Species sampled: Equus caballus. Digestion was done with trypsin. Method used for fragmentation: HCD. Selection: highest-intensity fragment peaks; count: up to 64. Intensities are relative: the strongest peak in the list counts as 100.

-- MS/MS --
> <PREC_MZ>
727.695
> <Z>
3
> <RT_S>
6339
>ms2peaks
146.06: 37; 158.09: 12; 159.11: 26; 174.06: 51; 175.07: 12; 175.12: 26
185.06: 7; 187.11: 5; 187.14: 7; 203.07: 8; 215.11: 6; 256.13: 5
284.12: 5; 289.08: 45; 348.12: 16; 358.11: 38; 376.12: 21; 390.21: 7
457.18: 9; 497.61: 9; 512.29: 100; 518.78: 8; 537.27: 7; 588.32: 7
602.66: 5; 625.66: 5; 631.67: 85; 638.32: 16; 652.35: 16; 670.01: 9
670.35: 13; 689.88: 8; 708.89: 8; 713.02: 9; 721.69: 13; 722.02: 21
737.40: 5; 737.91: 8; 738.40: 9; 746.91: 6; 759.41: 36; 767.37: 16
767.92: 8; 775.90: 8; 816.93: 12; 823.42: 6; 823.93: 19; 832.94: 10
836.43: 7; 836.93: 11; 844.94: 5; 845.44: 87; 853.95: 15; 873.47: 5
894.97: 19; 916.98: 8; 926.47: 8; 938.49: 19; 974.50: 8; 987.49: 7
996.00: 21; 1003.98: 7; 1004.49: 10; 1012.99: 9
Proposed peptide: [Acetyl]-MDSVGDTLQRLRETFSAGR, 0.99
PTMs: acetylation on the N-terminus; Molecular formula: C90H149N29O32S; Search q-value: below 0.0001; Source protein: aldehyde dehydrogenase [NAD(P)(+)] (ALDH3B1, A0A9L0R9X0); Residues: 110-128; Precursor neutral mass: 2180.063 Da
Assigned peaks: y1+ 175.12 | y4+ 390.21 | y5+ 537.27 | y6+ 638.32 | y7+ 767.37 | y9++ 518.78 | y13++ 767.92 | y15++ 853.95 | y16+++ 602.66 | y17+++ 631.67 | y18+++ 670.01 | b1+ 174.06 | b2+ 289.08 | b3+ 376.12 | b18++ 1003.98 | y1-NH3+ 158.09 | y2-NH3+ 215.11 | y10-NH3++ 588.32 | y11-NH3++ 652.35 | y12-NH3++ 708.89 | y13-NH3++ 759.41 | y14-NH3++ 816.93 | y15-H2O++ 844.94 | y15-NH3++ 845.44 | y16-NH3++ 894.97 | y17-NH3++ 938.49 | y18-NH3++ 996.00 | b3-H2O+ 358.11 | b4-H2O+ 457.18 | a1+ 146.06 | a3+ 348.12 | parent-H2O+++ 721.69 | parent-NH3+++ 722.02 | int SV-CO 159.11 | int DS-CO 175.07 | int DS-H2O 185.06 | int SV 187.11 | int DS 203.07 | y18+++ M+1 670.35 | b18++ M+1 1004.49